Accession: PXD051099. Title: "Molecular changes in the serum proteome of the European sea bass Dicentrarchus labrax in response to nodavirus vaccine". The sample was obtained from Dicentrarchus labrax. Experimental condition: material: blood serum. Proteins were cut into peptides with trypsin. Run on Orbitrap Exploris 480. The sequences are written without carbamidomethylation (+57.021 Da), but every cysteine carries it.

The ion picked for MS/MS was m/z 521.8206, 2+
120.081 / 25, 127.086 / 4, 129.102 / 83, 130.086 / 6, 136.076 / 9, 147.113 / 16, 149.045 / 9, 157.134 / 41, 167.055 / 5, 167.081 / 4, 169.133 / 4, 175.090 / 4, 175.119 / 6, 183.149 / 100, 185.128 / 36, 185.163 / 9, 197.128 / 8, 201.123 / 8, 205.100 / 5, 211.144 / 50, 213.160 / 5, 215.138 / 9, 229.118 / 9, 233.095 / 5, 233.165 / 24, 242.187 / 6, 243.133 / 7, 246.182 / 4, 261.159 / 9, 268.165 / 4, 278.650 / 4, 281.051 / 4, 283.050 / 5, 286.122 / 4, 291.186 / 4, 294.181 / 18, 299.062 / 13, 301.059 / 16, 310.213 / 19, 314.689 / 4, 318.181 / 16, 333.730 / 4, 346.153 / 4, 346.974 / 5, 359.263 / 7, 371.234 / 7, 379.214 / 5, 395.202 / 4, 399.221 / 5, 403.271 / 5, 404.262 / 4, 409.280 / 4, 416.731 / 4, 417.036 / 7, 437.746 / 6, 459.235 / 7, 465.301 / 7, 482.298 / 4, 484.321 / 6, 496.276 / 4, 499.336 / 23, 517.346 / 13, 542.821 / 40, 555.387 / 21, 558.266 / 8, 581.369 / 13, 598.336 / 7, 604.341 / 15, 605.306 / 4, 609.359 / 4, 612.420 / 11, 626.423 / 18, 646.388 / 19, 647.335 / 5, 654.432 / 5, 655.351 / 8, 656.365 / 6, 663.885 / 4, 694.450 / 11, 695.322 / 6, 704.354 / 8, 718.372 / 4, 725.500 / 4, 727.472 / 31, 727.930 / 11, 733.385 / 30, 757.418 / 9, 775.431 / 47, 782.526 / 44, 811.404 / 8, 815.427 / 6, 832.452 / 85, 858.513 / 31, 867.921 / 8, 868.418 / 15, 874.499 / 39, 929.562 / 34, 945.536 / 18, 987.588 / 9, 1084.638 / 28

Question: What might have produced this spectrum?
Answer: IAMTAPVIVK - 99%

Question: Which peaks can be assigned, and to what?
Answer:
- y1-H2O, 129.102
- a2, 157.134
- b2, 185.128
- y7, 727.472
- y8, 858.513
- y5, 555.387
- y6, 626.423
- y1, 147.113
- y3, 359.263
- y1-NH3, 130.086
- y2, 246.182
Probably mixed in: IFGLLPVRK (2+, m/z 521.84): b2 261.159, b3 318.181, y4 499.336, y5 612.420, y6 725.500, y7 782.526